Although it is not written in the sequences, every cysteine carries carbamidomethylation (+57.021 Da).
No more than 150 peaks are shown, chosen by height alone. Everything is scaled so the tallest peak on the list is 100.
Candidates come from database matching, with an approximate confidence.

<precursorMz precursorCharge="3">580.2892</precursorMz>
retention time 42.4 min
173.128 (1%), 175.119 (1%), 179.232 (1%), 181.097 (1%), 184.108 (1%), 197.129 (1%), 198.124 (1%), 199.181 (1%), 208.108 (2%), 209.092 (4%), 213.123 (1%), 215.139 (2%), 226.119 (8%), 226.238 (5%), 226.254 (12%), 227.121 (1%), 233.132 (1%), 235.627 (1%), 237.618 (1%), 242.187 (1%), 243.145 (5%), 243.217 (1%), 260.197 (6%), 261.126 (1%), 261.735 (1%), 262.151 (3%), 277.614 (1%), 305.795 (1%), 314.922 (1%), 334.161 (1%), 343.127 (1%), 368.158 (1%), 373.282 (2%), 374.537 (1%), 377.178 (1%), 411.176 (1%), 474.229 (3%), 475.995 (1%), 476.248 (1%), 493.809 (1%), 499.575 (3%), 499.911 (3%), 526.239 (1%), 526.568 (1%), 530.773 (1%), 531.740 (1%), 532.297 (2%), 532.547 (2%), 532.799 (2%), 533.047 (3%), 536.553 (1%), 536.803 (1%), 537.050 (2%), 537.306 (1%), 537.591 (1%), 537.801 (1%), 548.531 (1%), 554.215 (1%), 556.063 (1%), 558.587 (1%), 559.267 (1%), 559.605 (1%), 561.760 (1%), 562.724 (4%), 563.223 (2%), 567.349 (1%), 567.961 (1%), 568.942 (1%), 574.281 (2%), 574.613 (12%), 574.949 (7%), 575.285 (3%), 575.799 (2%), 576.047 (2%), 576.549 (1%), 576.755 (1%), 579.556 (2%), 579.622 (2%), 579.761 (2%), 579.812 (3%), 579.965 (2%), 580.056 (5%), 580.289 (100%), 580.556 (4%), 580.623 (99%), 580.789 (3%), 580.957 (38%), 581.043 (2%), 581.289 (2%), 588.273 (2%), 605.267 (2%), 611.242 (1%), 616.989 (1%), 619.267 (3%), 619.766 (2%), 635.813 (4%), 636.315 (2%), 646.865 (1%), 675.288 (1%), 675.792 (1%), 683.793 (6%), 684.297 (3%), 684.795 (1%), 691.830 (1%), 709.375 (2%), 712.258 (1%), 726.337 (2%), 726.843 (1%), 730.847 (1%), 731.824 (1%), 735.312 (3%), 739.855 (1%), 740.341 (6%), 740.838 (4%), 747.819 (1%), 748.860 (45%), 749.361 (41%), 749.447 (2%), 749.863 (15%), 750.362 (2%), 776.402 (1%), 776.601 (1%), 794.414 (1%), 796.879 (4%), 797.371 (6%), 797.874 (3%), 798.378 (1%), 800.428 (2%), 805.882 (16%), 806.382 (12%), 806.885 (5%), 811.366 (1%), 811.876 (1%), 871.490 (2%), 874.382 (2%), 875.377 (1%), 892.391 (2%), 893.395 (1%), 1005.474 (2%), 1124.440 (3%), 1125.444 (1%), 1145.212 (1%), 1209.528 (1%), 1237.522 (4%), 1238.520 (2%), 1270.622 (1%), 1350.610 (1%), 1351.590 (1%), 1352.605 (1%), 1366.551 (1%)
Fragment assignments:
226.119: b2-NH3
227.121: b2-NH3 isotope
242.187: y2-H2O
243.145: b2
260.197: y2
373.282: y3
499.575: y12 3+
499.911: y12 3+ isotope
537.591: y13 3+
574.281: precursor-H2O 3+
574.613: precursor-NH3 3+
574.949: precursor-NH3 3+ isotope
575.285: precursor-NH3 3+ 2nd isotope
580.289: precursor 3+
580.623: precursor 3+ isotope
580.957: precursor 3+ 2nd isotope
581.289: precursor 3+ 3rd isotope
619.267: b10 2+
619.766: b10 2+ isotope
635.813: y10 2+
636.315: y10 2+ isotope
675.288: b11-NH3 2+
675.792: b11-NH3 2+ isotope
683.793: b11 2+
684.297: b11 2+ isotope
684.795: b11 2+ 2nd isotope
691.830: y11-NH3 2+
731.824: b12-NH3 2+
739.855: y12-H2O 2+
740.341: b12 2+
740.838: b12 2+ isotope
748.860: y12 2+
749.361: y12 2+ isotope
749.863: y12 2+ 2nd isotope
750.362: y12 2+ 3rd isotope
796.879: b13 2+
797.371: y13-NH3 2+
797.874: y13-NH3 2+ isotope
798.378: y13-NH3 2+ 2nd isotope
805.882: y13 2+
806.382: y13 2+ isotope
806.885: y13 2+ 2nd isotope
871.490: y8
1237.522: b10
1238.520: b10 isotope
1270.622: y10
Interpretation: KNPEY(+79.97)RPNASEILK
Chance of being right: 99%
PTMs: phosphorylation on Y5 | Chemical formula: C73H120N21O26P | Bonds covered: 8 of 13 | Precursor neutral mass: 1737.846 Da | Order not fixed by the main ion series: P3-E4, Y5-R6, P7-S10

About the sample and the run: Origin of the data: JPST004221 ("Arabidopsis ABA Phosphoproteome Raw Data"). Sampled organism(s): Arabidopsis thaliana. Sample details: strain: Col-0; genotype: wild type; material: root; treatment: abscisic acid (ABA); dose: 50 µM; time: 0 min; extract: phosphopeptide enrichment (HAMMOC). Peptides were generated by digestion with trypsin. The instrument in this experiment was Q Exactive; ions were fragmented by HCD.